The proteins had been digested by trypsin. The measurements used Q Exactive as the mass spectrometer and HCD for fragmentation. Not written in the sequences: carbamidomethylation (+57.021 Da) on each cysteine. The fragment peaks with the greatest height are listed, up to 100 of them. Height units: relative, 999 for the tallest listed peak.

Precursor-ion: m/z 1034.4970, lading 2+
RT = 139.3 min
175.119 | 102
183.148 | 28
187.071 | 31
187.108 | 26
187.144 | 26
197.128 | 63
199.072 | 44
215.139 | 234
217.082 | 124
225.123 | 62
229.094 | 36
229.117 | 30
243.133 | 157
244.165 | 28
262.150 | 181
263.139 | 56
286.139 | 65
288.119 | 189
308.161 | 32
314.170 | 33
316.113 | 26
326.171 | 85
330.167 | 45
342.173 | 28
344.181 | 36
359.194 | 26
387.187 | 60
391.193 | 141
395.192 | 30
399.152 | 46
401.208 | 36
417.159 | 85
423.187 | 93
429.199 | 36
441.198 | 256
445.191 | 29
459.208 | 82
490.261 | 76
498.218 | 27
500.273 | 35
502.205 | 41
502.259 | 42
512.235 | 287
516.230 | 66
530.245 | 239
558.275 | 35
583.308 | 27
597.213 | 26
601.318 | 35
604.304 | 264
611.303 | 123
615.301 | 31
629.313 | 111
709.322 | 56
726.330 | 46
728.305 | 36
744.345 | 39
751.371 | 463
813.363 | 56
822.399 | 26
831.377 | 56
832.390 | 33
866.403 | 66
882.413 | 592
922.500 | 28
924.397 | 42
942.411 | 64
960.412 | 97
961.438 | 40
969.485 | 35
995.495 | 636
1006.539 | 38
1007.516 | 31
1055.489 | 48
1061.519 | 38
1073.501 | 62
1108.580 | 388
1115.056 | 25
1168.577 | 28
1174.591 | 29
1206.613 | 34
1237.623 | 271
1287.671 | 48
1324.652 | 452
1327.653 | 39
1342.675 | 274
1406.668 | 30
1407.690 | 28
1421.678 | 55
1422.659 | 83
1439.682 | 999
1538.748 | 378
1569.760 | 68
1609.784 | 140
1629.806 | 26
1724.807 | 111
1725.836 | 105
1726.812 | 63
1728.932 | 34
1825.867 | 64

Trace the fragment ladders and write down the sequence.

Since the precursor at m/z 1034.4970 has charge 2+, its neutral mass is 2066.979 Da.

y ladder, read from the C-terminal end, beginning with water plus a proton (19.018):
y1 175.119: +156.101 = R
y2 262.150: +87.031 = S
y3 391.193: +129.043 = E
y4 490.261: +99.068 = V
y5 604.304: +114.043 = N
y6 751.371: +147.067 = F
y7 882.413: +131.042 = M
y8 995.495: +113.082 = L/I
y9 1108.580: +113.085 = L/I
y10 1237.623: +129.043 = E
y11 1324.652: +87.029 = S
y12 1439.682: +115.030 = D
y13 1538.748: +99.066 = V
y14 1609.784: +71.036 = A
y15 1724.807: +115.023 = D
y16 1825.867: +101.060 = T
Difference between MH+ and the last y ion: 242.12 = possibly E + L/I, or K + N, or N + Q (order not shown)

b series, read from the N-terminus, beginning at a proton (1.007):
b2 243.133: +242.126 = possibly E + L/I, or K + N (order not shown)
b3 344.181: +101.048 = T
b4 459.208: +115.027 = D
b5 530.245: +71.037 = A
b6 629.313: +99.068 = V
b7 744.345: +115.032 = D
b8 831.377: +87.032 = S
b9 960.412: +129.035 = E
b10 1073.501: +113.089 = L/I

From these steps alone: {242.126}TDAVDSELLMFNVESR. Mass does not tell L from I, so L stands for either.

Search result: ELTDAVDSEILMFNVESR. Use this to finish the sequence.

EL accounts for the 242.126 gap (calc. 242.127).
Total: 2066.983 Da calculated, 2066.979 Da from the precursor.

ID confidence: near certain
Peaks accounted for:
* 1439.682 = y12
* 995.495 = y8
* 882.413 = y7
* 751.371 = y6
* 1324.652 = y11
* 1108.580 = y9
* 1538.748 = y13
* 512.235 = b5-H2O
* 1237.623 = y10
* 604.304 = y5
* 441.198 = b4-H2O
* 530.245 = b5
* 215.139 = a2
* 288.119 = int(TDA)
* 262.150 = y2
* 243.133 = b2
* 391.193 = y3
* 1609.784 = y14
* 217.082 = int(TD)
* 611.303 = b6-H2O
* 1724.807 = y15
* 629.313 = b6
* 175.119 = y1
* 960.412 = b9
* 326.171 = b3-H2O
* 1422.659 = y12-NH3
* 459.208 = b4
* 490.261 = y4
* 286.139 = int(DAV)
* 1825.867 = y16
* 942.411 = b9-H2O
* 225.123 = b2-H2O
* 1073.501 = b10
* 387.187 = int(TDAV)
* 813.363 = b8-H2O
* 831.377 = b8
* 1421.678 = y12-H2O
* 1055.489 = b10-H2O
* 726.330 = b7-H2O
* 330.167 = int(LTD)
* 199.072 = int(TD-H2O)
* 744.345 = b7
* 344.181 = b3
* 601.318 = a6
* 187.071 = int(DA)
* 229.117 = int(VE)
* 445.191 = int(DSEI)
* 1168.577 = b11-H2O